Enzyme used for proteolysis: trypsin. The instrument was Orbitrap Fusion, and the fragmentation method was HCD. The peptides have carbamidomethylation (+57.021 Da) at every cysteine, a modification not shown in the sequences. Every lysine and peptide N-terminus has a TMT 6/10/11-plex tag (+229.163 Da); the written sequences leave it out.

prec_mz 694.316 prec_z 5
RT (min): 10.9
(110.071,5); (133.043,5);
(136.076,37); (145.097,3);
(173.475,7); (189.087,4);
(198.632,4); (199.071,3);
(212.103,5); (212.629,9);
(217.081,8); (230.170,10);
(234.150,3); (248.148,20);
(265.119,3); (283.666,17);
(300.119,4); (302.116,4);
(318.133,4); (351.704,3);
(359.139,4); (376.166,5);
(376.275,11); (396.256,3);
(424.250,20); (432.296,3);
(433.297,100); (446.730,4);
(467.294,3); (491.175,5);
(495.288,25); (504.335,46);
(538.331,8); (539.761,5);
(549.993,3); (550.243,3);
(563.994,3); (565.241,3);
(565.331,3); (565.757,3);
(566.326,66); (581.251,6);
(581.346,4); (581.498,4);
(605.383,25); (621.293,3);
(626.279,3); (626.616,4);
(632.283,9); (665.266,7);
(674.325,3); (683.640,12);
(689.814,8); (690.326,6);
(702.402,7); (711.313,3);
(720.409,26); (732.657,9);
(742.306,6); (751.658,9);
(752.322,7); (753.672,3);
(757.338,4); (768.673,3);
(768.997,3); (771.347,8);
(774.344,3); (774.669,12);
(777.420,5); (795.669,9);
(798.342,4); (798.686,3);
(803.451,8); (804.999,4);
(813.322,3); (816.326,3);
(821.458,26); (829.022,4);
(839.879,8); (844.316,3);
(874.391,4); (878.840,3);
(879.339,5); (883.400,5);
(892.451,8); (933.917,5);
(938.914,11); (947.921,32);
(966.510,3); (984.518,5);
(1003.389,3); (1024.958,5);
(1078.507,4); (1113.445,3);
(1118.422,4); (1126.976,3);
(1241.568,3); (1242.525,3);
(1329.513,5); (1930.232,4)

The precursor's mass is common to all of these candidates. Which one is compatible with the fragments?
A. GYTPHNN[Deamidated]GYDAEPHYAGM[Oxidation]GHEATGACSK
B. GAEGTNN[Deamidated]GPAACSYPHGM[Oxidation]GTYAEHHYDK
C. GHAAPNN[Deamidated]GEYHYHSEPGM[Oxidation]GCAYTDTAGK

Option C.

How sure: 85%
Other possibilities: GHAAPNN[Deamidated]GEYHYHSEP[Oxidation]GMGCAYTDTAGK (prob. 10%)
Labelled peaks (top candidate):
Imm-H: 110.071
Imm-C(cam): 133.043
Imm-Y: 136.076
internal SE-CO: 189.087
internal SE-H2O: 199.071
internal PN: 212.103
b2 2+: 212.629
internal SE: 217.081
tag ion: 230.170
b3 2+: 248.148
internal YT: 265.119
b4 2+: 283.666
internal TDT-H2O: 300.119
internal PGM[Oxidation]: 302.116
internal TDT: 318.133
y5-H2O 2+: 351.704
internal PGM[Oxidation]G: 359.139
y1: 376.275
a2: 396.256
b2: 424.250
y2: 433.297
b7 2+: 446.730
a3: 467.294
b3: 495.288
y3: 504.335
a4: 538.331
b9 2+: 539.761
b4: 566.326
y4: 605.383
b10 2+: 621.293
b15 3+: 632.283
b17 3+: 683.640
b11 2+: 689.814
y5-H2O: 702.402
y5: 720.409
b18 3+: 732.657
b19 3+: 751.658
b12 2+: 771.347
b6: 777.420
y6-H2O: 803.451
b20 3+: 804.999
y6: 821.458
b13 2+: 839.879
b14-H2O 2+: 874.391
b14 2+: 883.400
b7: 892.451
b15-H2O 2+: 938.914
b15 2+: 947.921
y7-H2O: 966.510
y7: 984.518
b17 2+: 1024.958
b9: 1078.507
b19 2+: 1126.976
b10: 1241.568
b21 2+: 1242.525